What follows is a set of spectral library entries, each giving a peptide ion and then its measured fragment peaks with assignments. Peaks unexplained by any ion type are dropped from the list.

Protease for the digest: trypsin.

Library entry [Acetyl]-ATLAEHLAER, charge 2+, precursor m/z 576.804
157.134(4) [int(LA-CO)]
158.093(4) [y1-NH3+]
173.092(3) [int(AE-CO)]
175.119(40) [y1+]
185.129(6) [int(LA)]
187.109(4) [a2+]
197.092(18) [b2-H2O+]
201.086(3) [int(AE)]
215.103(58) [b2+]
249.098(4) [int(EH-H2O)]
251.150(8) [int(HL)]
267.109(6) [int(EH)]
286.176(4) [int(TLA)]
300.192(13) [a3+]
304.160(7) [y2+]
310.177(32) [b3-H2O+]
313.174(24) [y5++]
328.187(34) [b3+]
338.146(11) [int(AEH)]
368.690(7) [y6-H2O++]
375.199(28) [y3+]
377.696(5) [y6++]
380.192(5) [int(EHL)]
399.225(13) [b4+]
413.214(17) [y7++]
451.229(11) [int(LAEH)]
469.757(12) [y8++]
488.283(34) [y4+]
520.280(8) [y9++]
567.801(3) [precursor-H2O++]
608.314(4) [y5-NH3+]
625.341(60) [y5+]
665.326(6) [b6+]
736.367(6) [y6-H2O+]
737.364(9) [y6-NH3+]
754.384(54) [y6+]
807.411(3) [y7-H2O+]
808.399(5) [y7-NH3+]
825.421(100) [y7+]
938.506(24) [y8+]
1039.551(5) [y9+]
How sure: very strong

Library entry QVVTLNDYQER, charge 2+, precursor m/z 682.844
136.076(13) [immonium Y]
173.128(15) [int(VT-CO)]
175.119(62) [y1+]
183.113(83) [int(VT-H2O)]
187.144(34) [int(TL-CO)]
200.139(98) [a2+]
201.124(13) [int(VT)]
210.124(66) [b2-H2O+]
215.138(14) [int(TL)]
228.134(54) [b2+]
309.192(17) [b3-H2O+]
310.178(12) [b3-NH3+]
595.287(60) [y4+]
673.833(21) [precursor-H2O++]
710.312(22) [y5+]
824.350(59) [y6+]
937.436(52) [y7+]
1038.482(95) [y8+]
1137.547(100) [y9+]
How sure: very strong